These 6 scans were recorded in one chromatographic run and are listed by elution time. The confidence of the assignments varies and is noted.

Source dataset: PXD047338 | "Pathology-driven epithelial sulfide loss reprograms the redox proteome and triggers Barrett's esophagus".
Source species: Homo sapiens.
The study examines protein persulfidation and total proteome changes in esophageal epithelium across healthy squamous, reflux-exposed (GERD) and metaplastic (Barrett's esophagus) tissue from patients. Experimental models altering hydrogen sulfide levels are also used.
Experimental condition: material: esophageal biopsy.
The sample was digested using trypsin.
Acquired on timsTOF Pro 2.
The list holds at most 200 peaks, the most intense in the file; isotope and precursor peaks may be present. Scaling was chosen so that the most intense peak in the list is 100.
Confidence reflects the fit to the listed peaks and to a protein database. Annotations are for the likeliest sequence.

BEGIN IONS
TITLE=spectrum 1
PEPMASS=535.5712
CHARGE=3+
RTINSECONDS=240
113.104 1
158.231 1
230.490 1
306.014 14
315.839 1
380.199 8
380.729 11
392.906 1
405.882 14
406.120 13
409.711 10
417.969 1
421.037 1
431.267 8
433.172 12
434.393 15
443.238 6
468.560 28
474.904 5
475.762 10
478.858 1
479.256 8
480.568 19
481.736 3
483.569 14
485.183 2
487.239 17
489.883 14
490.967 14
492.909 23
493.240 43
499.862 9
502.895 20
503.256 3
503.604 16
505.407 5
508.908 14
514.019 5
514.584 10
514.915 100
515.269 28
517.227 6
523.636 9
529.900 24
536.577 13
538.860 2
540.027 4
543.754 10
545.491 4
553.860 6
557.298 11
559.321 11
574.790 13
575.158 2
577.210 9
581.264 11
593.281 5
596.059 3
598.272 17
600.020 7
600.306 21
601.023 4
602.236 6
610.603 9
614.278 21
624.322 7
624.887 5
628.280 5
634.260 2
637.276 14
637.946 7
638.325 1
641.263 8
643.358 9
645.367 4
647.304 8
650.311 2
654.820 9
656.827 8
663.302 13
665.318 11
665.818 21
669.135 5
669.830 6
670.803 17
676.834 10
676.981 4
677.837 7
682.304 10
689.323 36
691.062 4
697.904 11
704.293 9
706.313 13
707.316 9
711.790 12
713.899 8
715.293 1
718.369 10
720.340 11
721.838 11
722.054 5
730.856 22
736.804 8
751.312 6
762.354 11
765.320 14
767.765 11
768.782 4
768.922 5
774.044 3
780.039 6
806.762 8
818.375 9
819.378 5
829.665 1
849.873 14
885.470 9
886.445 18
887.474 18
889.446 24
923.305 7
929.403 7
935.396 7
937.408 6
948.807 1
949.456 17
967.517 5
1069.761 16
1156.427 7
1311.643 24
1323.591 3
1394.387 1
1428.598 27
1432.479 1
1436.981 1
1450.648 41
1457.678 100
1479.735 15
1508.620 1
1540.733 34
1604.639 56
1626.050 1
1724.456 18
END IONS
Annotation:
y11 1457.678
y5-H2O 689.323
p-NH3^3 529.900
y9^2 600.306
y7 949.456
b6-CH4SO 706.313
b3 406.120
y11-H2O^2 720.340
y8^2 543.754
y6-NH3 818.375
b6-CH4SO iso1 707.316
y3 431.267
b9-H2O 1156.427
y6-NH3 iso1 819.378
Rank 1: M[Oxidation]EELHNQEM[Oxidation]QKR [highly likely, 85%]
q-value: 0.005

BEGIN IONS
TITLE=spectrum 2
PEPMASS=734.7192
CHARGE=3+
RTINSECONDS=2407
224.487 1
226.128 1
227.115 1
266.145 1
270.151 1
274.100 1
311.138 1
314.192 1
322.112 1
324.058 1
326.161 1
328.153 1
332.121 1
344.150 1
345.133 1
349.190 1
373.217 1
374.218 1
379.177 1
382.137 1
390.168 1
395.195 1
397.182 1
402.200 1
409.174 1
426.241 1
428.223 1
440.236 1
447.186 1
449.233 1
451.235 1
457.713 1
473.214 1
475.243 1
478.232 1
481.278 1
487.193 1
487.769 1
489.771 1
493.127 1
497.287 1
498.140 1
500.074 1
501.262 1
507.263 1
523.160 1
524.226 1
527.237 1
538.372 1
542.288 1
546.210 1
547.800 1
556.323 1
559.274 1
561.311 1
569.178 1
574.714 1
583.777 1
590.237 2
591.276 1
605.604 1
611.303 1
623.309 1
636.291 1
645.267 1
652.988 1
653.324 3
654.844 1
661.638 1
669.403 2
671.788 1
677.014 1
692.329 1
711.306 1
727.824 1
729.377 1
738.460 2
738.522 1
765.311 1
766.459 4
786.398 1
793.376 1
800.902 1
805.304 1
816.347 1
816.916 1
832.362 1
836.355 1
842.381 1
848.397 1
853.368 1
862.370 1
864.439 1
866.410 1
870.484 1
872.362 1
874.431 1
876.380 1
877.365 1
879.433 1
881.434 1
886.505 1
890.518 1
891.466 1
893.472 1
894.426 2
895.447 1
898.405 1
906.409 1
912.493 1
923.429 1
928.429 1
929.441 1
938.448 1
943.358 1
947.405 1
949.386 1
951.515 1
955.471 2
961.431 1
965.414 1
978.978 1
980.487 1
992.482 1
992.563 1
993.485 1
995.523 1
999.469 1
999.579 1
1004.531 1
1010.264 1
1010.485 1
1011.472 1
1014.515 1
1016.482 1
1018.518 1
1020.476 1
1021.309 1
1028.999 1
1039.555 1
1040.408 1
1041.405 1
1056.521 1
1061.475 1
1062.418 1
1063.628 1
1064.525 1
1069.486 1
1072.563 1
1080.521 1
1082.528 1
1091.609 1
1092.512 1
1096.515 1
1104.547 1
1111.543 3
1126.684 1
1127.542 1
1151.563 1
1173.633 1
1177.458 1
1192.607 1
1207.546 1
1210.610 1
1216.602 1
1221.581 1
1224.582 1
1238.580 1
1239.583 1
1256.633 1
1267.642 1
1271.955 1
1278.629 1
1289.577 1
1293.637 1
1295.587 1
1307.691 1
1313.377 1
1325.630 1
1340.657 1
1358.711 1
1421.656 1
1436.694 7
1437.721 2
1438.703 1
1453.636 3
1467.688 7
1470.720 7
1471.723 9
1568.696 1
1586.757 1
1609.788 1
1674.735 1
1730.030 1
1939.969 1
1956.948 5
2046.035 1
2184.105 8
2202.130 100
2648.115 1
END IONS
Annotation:
y12 1436.694
b17 1956.948
b7 766.459
y9 1111.543
a7 738.460
b5 556.323
a10 1063.628
y8 1010.485
y8-H2O 992.482
b15^2 864.439
b4 428.223
y18 2046.035
y4 475.243
b2-H2O 226.128
b17^2 978.978
y10-H2O 1192.607
b9 992.563
y18-H2O^2 1014.515
y8-H2O iso1 993.485
b17-NH3 1939.969
y10 1210.610
b5-NH3^2 270.151
b9-H2O^2 487.769
b2-NH3 227.115
b12 1307.691
y7 895.447
b10 1091.609
Rank 1: RSPSKPLPEVTDEYKNDVK [highly likely, 90%]
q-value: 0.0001

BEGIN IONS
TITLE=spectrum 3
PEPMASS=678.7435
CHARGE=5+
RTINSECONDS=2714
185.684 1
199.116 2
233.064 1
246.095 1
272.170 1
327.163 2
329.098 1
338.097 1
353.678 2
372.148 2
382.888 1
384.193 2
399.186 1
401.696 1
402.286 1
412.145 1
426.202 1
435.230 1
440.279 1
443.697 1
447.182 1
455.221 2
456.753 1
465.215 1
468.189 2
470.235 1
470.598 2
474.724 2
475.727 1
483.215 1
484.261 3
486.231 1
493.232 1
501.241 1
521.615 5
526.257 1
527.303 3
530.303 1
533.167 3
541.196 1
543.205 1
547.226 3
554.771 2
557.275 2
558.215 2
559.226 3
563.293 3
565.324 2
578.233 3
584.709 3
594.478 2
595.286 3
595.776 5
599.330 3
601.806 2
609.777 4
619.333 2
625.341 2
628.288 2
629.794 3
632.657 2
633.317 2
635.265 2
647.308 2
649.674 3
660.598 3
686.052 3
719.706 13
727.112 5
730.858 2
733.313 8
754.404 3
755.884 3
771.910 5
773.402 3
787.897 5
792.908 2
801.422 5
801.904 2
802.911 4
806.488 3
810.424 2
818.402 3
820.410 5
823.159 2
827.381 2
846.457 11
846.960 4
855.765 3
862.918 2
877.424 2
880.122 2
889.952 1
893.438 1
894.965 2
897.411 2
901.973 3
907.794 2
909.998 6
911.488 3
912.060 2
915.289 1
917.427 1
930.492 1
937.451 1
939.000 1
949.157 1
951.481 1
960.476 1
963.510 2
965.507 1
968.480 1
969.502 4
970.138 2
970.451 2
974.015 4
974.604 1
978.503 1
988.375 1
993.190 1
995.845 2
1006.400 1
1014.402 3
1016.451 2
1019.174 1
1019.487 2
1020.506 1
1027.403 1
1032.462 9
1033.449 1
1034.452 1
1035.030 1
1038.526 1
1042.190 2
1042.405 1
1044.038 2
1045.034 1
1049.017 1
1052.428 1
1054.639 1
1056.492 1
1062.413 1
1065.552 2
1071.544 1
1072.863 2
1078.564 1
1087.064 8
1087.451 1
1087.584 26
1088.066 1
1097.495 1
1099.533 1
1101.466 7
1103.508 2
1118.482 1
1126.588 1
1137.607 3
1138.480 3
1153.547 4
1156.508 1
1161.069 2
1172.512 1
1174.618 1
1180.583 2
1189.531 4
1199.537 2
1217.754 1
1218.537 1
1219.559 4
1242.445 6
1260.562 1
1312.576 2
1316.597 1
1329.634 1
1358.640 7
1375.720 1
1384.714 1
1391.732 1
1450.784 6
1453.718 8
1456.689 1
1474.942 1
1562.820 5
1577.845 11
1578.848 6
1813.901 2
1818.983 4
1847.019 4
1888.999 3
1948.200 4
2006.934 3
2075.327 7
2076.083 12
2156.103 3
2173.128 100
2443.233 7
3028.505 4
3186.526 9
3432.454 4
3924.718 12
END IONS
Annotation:
y19 2173.128
y18 2076.083
y13 1577.845
y29-H2O 3186.526
y19^2 1087.064
b11-NH3 1101.466
y13 iso1 1578.848
y15^2 909.998
b12-CH4SO 1153.547
y15 1818.983
y17^2 974.015
y17^3 649.674
y19-NH3 2156.103
b4 372.148
b12-H2O 1199.537
y17-NH3^2 965.507
y2 272.170
int PEGAQ 483.215
b11 1118.482
y11-NH3 1375.720
y19-NH3^2 1078.564
y18^2 1038.526
Rank 1: NAGEIGEM[Oxidation]KDGVPEGAQLQGPVHRNPTYRPR [about even, 60%]

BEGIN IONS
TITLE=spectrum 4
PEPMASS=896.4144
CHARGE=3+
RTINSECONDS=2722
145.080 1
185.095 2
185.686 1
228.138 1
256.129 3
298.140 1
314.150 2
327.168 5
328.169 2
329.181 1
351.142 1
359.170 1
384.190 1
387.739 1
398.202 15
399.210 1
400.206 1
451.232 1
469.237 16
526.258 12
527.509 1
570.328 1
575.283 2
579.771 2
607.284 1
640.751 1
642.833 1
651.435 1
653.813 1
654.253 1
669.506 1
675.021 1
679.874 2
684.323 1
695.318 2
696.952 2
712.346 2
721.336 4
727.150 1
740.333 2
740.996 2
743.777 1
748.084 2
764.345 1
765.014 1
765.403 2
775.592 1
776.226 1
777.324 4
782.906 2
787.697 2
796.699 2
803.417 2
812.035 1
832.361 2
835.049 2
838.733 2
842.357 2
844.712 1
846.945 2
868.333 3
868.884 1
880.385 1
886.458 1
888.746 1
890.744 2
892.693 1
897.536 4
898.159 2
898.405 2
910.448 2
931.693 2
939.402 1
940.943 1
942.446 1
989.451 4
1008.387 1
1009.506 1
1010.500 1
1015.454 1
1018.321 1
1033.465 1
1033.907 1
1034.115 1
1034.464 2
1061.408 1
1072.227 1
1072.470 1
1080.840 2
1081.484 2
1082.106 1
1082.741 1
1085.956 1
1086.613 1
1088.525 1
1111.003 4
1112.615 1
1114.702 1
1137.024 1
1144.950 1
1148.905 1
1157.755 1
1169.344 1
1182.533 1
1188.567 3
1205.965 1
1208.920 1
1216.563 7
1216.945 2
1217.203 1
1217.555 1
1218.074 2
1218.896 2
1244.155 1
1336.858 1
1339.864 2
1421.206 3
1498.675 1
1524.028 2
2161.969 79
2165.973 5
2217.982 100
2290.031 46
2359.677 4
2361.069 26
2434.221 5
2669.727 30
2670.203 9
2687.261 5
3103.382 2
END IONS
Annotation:
y22 2161.969
y24 2290.031
y25 2361.069
b6 469.237
b5 398.202
b7 526.258
y26^2 1216.563
b4 327.168
y20^2 989.451
b3 256.129
b4 iso1 328.169
b2 185.095
p-NH3^3 890.744
y27^3 835.049
y22^2 1081.484
b6-H2O 451.232
y24-NH3^2 1137.024
a3 228.138
int EAP 298.140
y22-H2O^2 1072.470
y12-NH3^2 653.813
y17^2 868.884
Rank 1: [Acetyl]-AAAAAAGPSPGSGPGDSPEGPEGEAPERR [highly likely, 90%]
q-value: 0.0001

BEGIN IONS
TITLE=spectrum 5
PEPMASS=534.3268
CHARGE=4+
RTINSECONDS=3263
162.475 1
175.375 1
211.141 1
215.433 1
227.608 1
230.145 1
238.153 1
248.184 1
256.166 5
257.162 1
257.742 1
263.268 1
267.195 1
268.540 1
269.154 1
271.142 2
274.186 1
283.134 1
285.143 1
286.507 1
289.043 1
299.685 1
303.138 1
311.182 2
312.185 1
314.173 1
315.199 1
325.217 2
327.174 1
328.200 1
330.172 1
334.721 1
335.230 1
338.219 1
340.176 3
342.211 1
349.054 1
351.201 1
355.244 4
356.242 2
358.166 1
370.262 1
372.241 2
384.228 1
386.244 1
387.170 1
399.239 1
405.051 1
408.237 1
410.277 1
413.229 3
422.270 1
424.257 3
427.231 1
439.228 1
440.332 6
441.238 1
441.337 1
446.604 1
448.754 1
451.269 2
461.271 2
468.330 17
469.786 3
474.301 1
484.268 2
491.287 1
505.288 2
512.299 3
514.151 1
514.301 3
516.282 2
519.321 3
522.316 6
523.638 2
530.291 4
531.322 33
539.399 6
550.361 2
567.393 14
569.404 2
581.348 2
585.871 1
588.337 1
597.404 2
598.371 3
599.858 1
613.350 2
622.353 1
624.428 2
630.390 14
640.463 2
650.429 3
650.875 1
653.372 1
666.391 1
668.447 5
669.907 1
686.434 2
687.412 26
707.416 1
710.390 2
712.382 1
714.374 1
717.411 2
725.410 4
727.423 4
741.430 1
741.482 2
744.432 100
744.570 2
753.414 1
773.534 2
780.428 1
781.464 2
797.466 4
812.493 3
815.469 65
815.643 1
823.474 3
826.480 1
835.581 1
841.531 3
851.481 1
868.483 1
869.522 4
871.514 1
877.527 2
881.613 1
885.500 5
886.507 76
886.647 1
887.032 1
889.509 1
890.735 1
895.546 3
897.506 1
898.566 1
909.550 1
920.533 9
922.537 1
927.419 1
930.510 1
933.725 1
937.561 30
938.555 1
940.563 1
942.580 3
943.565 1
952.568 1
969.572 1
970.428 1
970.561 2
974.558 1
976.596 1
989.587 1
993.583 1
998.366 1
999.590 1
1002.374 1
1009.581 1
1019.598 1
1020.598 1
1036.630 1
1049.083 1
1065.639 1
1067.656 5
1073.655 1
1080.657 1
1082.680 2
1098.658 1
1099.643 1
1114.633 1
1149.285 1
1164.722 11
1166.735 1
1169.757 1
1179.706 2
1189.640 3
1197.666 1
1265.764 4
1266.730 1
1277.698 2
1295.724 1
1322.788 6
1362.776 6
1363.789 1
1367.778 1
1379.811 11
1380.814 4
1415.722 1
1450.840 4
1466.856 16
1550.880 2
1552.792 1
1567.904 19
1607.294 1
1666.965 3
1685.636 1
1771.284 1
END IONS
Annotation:
y8 937.561
y15 1567.904
b4 468.330
y14 1466.856
b5 567.393
y10 1164.722
y13 1379.811
y8-NH3 920.533
y12 1322.788
a5 539.399
a4 440.332
y13-NH3 1362.776
b6 668.447
y11 1265.764
b9 869.522
y13 iso1 1380.814
y14-NH3^2 725.410
b3 355.244
y6 727.423
y7-NH3 823.474
y5 598.371
a10 942.580
b6-H2O 650.429
b8 812.493
a9 841.531
y16 1666.965
b10 970.561
y5-NH3 581.348
y15-NH3 1550.880
y6-NH3 710.390
b12-H2O 1179.706
b18-NH3^2 922.537
y9-NH3 1019.598
y2-NH3 257.162
y9 1036.630
int LEA 314.173
b6^2 334.721
a4 iso1 441.337
b3-NH3 338.219
b10-H2O 952.568
y2 274.186
y19^2 989.587
b11-H2O 1080.657
b11 1098.658
y13-NH3 iso1 1363.789
y9-NH3 iso1 1020.598
Rank 1: RVVLVTSGGTKVPLEARPVR [almost certain, 99%]
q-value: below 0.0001

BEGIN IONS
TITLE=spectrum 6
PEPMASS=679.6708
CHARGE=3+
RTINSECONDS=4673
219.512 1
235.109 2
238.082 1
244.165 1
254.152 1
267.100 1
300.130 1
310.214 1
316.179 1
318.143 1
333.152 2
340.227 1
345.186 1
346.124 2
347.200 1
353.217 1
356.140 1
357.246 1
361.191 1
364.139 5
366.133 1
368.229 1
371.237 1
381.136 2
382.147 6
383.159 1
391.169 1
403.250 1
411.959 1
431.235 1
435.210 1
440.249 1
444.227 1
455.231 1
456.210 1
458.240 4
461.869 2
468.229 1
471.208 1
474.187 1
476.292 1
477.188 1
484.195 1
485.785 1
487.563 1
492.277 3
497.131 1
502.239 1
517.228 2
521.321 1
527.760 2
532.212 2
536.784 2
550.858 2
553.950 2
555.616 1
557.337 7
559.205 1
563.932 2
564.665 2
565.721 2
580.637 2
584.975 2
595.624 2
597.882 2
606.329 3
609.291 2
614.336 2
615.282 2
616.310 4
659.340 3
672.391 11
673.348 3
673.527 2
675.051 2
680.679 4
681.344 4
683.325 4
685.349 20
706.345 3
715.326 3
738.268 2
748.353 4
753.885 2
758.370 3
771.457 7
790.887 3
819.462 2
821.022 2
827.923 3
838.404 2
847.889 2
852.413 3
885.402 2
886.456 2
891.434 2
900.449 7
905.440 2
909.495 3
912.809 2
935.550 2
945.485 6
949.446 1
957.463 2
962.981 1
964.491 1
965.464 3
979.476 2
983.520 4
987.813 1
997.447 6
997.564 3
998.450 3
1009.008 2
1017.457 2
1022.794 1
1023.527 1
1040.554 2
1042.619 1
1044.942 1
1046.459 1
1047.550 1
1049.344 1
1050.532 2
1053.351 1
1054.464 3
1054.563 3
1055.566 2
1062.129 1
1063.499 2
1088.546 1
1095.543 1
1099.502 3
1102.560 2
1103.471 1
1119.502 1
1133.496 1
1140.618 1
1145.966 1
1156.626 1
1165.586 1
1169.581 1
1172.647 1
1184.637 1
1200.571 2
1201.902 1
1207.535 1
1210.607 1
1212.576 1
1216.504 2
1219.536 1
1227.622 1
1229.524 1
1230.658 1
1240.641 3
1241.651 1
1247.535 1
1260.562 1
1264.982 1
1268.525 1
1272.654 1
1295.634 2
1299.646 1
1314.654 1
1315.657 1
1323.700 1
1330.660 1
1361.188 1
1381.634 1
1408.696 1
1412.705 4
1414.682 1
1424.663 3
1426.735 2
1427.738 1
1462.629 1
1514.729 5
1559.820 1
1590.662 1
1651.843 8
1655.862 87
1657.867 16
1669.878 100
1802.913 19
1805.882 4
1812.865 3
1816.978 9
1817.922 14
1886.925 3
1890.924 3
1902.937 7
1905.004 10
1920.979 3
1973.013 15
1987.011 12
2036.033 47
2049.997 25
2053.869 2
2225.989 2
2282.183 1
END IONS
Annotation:
y16 1655.862
y17 1802.913
y6 672.391
y7 771.457
y18^2 945.485
b9 997.447
b3 382.147
b3-H2O 364.139
b13^2 683.325
int PGFKGE 616.310
y9^2 492.277
b10 1054.464
b18 1890.924
b9 iso1 998.450
y10 1040.554
b2 235.109
y3 357.246
y2 244.165
b11-H2O 1133.496
y10-NH3 1023.527
b14-H2O 1462.629
y3-NH3 340.227
Rank 1: FSM[Oxidation]PGFKGEGPDVDVTLPK [highly likely, 90%]
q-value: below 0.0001